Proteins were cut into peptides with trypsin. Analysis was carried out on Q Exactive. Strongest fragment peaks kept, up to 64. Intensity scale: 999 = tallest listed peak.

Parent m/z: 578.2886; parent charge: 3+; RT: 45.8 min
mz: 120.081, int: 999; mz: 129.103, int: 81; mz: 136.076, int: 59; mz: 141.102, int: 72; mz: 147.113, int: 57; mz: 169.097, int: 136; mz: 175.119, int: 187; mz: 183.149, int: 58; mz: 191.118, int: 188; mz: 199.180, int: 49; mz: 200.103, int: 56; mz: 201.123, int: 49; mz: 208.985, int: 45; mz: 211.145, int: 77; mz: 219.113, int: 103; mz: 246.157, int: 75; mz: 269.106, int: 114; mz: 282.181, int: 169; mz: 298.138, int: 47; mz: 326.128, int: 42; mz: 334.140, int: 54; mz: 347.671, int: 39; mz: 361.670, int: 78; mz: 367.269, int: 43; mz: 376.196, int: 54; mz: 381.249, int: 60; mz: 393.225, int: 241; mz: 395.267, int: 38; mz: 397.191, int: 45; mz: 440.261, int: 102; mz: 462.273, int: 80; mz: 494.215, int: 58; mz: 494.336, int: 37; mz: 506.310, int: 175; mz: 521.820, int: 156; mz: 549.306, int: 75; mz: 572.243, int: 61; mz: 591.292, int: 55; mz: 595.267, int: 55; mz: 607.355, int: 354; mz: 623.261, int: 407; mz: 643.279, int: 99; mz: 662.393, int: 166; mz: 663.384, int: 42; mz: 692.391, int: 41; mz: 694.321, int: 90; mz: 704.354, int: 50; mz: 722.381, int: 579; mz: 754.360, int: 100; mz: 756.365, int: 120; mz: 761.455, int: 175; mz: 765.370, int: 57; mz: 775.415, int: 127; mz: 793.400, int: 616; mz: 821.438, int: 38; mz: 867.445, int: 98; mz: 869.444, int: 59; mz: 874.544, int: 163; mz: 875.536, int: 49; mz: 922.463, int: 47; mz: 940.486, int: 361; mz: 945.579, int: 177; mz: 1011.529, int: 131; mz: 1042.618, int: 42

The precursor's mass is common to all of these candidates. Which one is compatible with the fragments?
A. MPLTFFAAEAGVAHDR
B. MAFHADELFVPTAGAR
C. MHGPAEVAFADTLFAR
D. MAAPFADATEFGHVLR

C, that is, MHGPAEVAFADTLFAR. The b and y ion matches total 1 for A, 2 for B, 14 for C and 1 for D.

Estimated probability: 0.99
Assignments: 120.08 -> imm. F, 141.10 -> internal PA-CO, 169.10 -> internal PA, 175.12 -> y1, 191.12 -> internal AF-CO, 219.11 -> internal AF, 246.16 -> y2, 269.11 -> b2, 298.14 -> a3, 326.13 -> b3, 334.14 -> internal FAD, 361.67 -> b7^2, 376.20 -> y3-NH3, 393.23 -> y3, 397.19 -> b8^2, 494.22 -> b5, 506.31 -> y4, 595.27 -> a6, 607.36 -> y5, 623.26 -> b6, 722.38 -> y6, 775.42 -> y7-H2O, 922.46 -> y8-H2O, 940.49 -> y8, 1011.53 -> y9